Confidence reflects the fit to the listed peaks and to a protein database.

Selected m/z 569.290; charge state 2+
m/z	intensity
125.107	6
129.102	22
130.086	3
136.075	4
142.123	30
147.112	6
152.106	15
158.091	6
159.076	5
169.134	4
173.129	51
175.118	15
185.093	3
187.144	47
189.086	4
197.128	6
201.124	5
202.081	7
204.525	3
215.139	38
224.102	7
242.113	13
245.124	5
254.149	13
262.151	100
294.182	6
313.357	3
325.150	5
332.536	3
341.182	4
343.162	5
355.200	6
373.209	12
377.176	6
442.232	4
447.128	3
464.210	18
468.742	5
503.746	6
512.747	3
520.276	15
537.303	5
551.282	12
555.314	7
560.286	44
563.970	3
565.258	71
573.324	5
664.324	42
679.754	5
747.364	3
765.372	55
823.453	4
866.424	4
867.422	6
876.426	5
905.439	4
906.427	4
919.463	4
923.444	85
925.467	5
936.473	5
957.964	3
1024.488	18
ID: LTGTTVTSDSR
Posterior probability: 99%
PTMs: none; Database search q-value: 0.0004; Species: Dictyostelium discoideum; Order not fixed by the main ion series: none
Marked peaks:
158.091: y1-NH3
159.076: int(TG)
173.129: int(TV-CO)
175.118: y1
187.144: a2
189.086: int(TS)
197.128: b2-H2O
201.124: int(TV)
215.139: b2
245.124: y2-NH3
254.149: b3-H2O
262.151: y2
355.200: b4-H2O
373.209: b4
377.176: y3
464.210: y4
503.746: y10-H2O 2+
512.747: y10 2+
555.314: b6-H2O
560.286: precursor-H2O 2+
565.258: y5
573.324: b6
664.324: y6
747.364: y7-H2O
765.372: y7
866.424: y8
876.426: b9
905.439: y9-H2O
923.444: y9
1024.488: y10

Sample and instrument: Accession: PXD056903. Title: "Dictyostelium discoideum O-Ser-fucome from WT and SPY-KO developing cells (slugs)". The sample originates from Dictyostelium discoideum. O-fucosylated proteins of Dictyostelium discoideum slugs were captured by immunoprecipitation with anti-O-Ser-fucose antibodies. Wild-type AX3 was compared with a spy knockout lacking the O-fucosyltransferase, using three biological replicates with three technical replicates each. Experimental condition: strain: AX3; genotype: wild type; treatment: immunoprecipitation with anti-O-Ser-fucose antibody; extract: anti-FOS immunoprecipitate. Proteins were proteolysed with trypsin. Instrument used: Q Exactive Plus. Fragmentation used: HCD.